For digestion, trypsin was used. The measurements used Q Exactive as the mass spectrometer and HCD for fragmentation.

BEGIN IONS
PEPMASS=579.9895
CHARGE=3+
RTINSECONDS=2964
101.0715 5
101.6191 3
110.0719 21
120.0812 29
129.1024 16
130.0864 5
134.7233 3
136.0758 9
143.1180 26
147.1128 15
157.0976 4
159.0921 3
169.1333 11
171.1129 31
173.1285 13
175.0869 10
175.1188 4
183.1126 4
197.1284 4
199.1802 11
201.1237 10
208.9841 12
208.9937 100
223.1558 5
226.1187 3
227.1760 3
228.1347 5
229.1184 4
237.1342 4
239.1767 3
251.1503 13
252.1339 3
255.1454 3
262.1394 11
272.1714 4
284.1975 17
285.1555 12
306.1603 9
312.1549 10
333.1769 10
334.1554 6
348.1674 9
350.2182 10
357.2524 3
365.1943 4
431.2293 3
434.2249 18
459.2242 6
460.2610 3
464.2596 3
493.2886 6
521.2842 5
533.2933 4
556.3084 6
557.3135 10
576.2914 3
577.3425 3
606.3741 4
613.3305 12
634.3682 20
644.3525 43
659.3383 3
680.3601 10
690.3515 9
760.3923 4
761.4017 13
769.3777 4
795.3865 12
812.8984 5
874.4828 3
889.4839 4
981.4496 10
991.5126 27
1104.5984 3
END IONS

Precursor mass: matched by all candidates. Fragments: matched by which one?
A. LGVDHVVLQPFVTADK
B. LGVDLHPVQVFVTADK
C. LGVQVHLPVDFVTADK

Candidate C.

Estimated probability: 0.99
Fragment ions:
147.1128  y1
262.1394  y2
333.1769  y3
434.2249  y4
533.2933  y5
680.3601  y6
795.3865  y7
991.5126  y9
1104.5984  y10
171.1129  b2
634.3682  b6
129.1024  y1-H2O
130.0864  y1-NH3
644.3525  b12-NH3^2
143.1180  a2
606.3741  a6
285.1555  GVQ internal
312.1549  PVD internal
350.2182  VHL internal
365.1943  QVH internal
459.2242  PVDF internal
464.2596  VQVH internal
659.3383  PVDFVT internal
101.0715  Q immonium
110.0719  H immonium
120.0812  F immonium